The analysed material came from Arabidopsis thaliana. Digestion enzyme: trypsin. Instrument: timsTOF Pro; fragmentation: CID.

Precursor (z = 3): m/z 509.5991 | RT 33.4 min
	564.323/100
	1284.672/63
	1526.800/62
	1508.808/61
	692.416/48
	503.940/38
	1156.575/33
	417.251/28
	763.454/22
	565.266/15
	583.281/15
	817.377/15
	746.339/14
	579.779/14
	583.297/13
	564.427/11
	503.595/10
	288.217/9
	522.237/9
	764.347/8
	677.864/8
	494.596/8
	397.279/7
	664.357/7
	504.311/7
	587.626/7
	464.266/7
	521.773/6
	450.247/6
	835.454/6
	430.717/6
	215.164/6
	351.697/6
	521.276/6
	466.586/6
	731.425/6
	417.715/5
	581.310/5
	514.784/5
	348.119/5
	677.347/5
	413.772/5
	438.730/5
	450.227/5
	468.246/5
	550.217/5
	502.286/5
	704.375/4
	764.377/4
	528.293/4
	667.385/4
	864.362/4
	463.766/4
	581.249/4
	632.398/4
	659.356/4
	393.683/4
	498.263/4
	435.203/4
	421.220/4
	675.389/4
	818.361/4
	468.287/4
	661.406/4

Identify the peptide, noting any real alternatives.
ELKDDYAKFELR
Confidence: 0.99

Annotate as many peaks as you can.
417.251 y3+, 463.766 y7++, 468.246 b4-H2O+, 503.595 p-H2O+++, 521.276 y8++, 521.773 y8++ iso1, 564.323 y4+, 583.281 b5-H2O+, 675.389 y5-NH3+, 692.416 y5+, 746.339 b6-H2O+, 763.454 y6+, 764.347 b6+, 817.377 b7-H2O+, 818.361 b7-NH3+, 1156.575 y9+, 1284.672 y10+, 1526.800 p+

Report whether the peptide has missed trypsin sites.
The peptide has 2, after K3 and K8.